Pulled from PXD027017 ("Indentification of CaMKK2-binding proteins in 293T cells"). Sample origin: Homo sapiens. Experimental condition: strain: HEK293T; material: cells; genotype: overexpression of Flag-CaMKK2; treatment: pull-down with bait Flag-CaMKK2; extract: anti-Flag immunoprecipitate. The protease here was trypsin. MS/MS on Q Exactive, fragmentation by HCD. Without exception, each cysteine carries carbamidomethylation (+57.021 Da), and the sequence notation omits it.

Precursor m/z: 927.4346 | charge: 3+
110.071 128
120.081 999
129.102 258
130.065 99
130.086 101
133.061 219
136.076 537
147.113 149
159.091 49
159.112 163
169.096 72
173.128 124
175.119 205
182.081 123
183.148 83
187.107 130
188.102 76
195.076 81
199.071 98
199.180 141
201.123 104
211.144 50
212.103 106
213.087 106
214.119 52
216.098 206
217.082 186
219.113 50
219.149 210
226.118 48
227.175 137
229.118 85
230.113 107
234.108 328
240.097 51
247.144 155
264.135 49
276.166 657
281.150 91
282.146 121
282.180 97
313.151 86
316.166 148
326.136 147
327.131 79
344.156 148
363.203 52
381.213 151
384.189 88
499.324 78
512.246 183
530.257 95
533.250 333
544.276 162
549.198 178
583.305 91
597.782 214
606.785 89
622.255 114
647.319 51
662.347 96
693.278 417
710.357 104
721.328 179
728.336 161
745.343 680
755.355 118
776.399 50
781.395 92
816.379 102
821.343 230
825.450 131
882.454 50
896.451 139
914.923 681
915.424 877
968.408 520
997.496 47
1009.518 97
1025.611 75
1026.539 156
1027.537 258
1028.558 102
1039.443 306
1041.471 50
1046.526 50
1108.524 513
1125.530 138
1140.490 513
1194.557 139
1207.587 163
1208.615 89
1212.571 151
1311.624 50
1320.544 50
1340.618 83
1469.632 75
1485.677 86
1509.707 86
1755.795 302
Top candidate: ILVSHCATNESVESITAFQCPTCR, probability 0.99
Modifications: only the fixed ones | Elemental formula: C115H186N34O40S3 | Calculated mass: 2779.2728 Da | Explained intensity: 34% | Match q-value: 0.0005 | Measured neutral mass: 2779.282 Da | Order not fixed by the main ion series: V3-C6, N9-E10, S14-I15, P21-C23
Fragment ions: 110.071 -> imm(H), 120.081 -> imm(F), 175.119 -> y_1, 199.180 -> a_2, 227.175 -> b_2, 533.250 -> y_4, 597.782 -> b_11-H2O²⁺, 606.785 -> b_11²⁺, 647.319 -> b_12-H2O²⁺, 693.278 -> y_5, 710.357 -> b_6, 755.355 -> b_14-H2O²⁺, 781.395 -> b_7, 821.343 -> y_6, 882.454 -> b_8, 968.408 -> y_7, 1039.443 -> y_8, 1108.524 -> b_10-NH3, 1125.530 -> b_10, 1140.490 -> y_9, 1194.557 -> b_11-H2O, 1212.571 -> b_11, 1311.624 -> b_12, 1340.618 -> y_11, 1469.632 -> y_12, 1509.707 -> b_14-H2O